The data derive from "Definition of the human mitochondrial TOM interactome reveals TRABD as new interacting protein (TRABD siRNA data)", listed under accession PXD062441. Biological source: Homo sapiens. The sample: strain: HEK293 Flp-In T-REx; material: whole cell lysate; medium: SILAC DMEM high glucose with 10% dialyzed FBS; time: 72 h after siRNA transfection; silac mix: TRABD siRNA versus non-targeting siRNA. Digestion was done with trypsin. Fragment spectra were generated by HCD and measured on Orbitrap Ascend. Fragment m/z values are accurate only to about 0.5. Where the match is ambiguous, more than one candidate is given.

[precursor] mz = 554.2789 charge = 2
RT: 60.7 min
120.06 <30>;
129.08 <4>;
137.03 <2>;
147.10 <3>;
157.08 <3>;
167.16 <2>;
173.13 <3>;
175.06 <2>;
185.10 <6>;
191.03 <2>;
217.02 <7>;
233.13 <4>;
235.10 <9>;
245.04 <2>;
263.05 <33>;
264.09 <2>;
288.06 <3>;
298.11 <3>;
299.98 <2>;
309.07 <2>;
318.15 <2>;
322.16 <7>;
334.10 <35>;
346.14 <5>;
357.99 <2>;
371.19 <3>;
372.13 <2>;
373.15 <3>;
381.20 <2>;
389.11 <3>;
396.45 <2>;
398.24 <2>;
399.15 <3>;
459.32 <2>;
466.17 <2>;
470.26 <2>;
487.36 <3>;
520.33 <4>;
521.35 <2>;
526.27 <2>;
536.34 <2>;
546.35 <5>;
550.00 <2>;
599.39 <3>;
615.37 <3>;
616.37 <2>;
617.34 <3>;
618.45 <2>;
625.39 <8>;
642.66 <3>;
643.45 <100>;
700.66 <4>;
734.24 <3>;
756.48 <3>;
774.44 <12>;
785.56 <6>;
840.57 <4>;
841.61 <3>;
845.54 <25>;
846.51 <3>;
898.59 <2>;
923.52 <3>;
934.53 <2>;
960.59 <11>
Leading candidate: FDAMPFTLR[+10.0083]
Confidence: 99%
Calculated mass: 1106.5458 Da; Precursor mass error: -2.3 ppm; Share of listed intensity explained: 61%; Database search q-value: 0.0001; From protein: Proliferation-associated protein 2G4 (PA2G4, Q9UQ80); Protein's organism: Homo sapiens
Fragment assignments: 185.10 [y(1)], 298.11 [y(2)], 399.15 [y(3)], 546.35 [y(4)], 643.45 [y(5)], 774.44 [y(6)], 845.54 [y(7)], 960.59 [y(8)], 263.05 [b(2)], 334.10 [b(3)], 923.52 [b(8)], 625.39 [y(5)-H2O], 756.48 [y(6)-H2O], 235.10 [a(2)], 846.51 [y(7) 13C]